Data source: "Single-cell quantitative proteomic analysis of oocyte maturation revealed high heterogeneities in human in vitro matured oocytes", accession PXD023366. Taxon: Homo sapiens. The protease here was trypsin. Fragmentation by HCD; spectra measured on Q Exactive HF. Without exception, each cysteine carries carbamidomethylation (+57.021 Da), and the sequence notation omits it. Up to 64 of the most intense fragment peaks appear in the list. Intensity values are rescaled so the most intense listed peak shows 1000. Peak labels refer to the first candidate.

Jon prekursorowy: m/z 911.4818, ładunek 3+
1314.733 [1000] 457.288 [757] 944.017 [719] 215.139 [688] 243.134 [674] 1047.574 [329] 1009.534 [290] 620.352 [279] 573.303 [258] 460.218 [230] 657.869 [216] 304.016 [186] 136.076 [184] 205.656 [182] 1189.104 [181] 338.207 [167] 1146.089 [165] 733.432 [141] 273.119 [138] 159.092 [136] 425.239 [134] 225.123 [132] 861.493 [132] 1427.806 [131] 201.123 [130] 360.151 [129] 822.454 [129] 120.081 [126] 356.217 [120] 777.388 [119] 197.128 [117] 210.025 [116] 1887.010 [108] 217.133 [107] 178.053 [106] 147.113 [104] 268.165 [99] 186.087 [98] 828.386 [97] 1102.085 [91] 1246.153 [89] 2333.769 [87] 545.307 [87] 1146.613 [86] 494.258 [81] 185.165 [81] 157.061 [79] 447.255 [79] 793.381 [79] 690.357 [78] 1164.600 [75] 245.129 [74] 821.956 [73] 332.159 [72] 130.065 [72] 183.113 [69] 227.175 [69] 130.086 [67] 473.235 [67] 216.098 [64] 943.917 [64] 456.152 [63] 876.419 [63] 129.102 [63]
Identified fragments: [(1314.733, "y11+"), (457.288, "y4+"), (944.017, "y16++"), (215.139, "a2+"), (243.134, "b2+"), (1047.574, "y8+"), (1009.534, "y17++"), (620.352, "y5+"), (573.303, "int. PFSQL"), (460.218, "int. PFSQ"), (657.869, "y11++"), (136.076, "Y immonium"), (1189.104, "y21++"), (338.207, "b3-H2O+"), (733.432, "y6+"), (273.119, "int. SGQ"), (159.092, "W immonium"), (425.239, "b4-H2O+"), (225.123, "b2-H2O+"), (861.493, "y7+"), (1427.806, "y12+"), (201.123, "int. LS"), (360.151, "int. SSGQ"), (822.454, "y14++ iso1"), (120.081, "F immonium"), (356.217, "b3+"), (1887.010, "y16+"), (217.133, "int. PF-CO"), (147.113, "y1+"), (268.165, "int. PAV"), (186.087, "int. GQ"), (828.386, "b8-H2O+"), (1102.085, "y19++"), (245.129, "int. PF"), (821.956, "y14++"), (332.159, "int. PFS"), (183.113, "int. LS-H2O"), (227.175, "int. LL"), (130.086, "y1-NH3+"), (216.098, "int. SQ"), (129.102, "y1-H2O+")]
Sequences that fit:
- ELLSSGQMPFSQLPAVWQLYPGRK: confident
Elemental formula: C126H194N32O34S
Monoisotopic mass: 2731.4156 Da
Matched intensity: 80%
Bonds covered: 14 of 23
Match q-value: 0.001
Species: Homo sapiens
Residues whose order the peaks leave open: E1-L2, G6-Q7, P9-F10, S11-Q12, P14-V16, P21-R23